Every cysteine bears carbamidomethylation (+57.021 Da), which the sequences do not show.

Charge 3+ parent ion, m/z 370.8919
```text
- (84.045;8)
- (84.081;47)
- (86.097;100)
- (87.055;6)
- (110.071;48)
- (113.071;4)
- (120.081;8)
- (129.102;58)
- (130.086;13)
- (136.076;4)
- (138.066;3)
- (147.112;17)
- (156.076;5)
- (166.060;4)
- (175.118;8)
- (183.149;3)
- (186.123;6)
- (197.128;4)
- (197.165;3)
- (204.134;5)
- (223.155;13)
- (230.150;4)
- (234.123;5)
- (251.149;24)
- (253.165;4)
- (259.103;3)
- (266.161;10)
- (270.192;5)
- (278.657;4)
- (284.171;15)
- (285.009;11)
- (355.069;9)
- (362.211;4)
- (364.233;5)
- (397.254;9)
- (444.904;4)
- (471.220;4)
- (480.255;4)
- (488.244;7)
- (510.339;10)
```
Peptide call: TKSGNILLHK
Reliability: very high, 99%
Molecular formula: C49H87N15O14; Error: -1.6 ppm; Intensity explained: 77%; Protein match: ATP-dependent RNA helicase DHX30 (DHX30, Q7L2E3); Taxon: Homo sapiens; Neutral mass: 1109.654 Da; Order taken from the database: T1-K2, S3-N5
Marked peaks:
147.112  y1
284.171  y2
397.254  y3
510.339  y4
230.150  b2
488.244  b5
129.102  y1-H2O
130.086  y1-NH3
266.161  y2-H2O
471.220  b5-NH3
223.155  internal LH-CO
251.149  internal LH
259.103  internal SGN
364.233  internal LLH
84.081  immonium K-NH3
86.097  immonium L/I
87.055  immonium N
110.071  immonium H

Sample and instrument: The sample was prepared from Homo sapiens. Recorded for this sample: strain: 786-O; material: cell lysate immunoprecipitate; health: clear cell renal cell carcinoma; treatment: MG132; time: 6 h; extract: anti-WRNIP1 immunoprecipitation. The enzyme used for digestion was trypsin. Peptides were fragmented with HCD and the spectra were recorded on Q Exactive HF.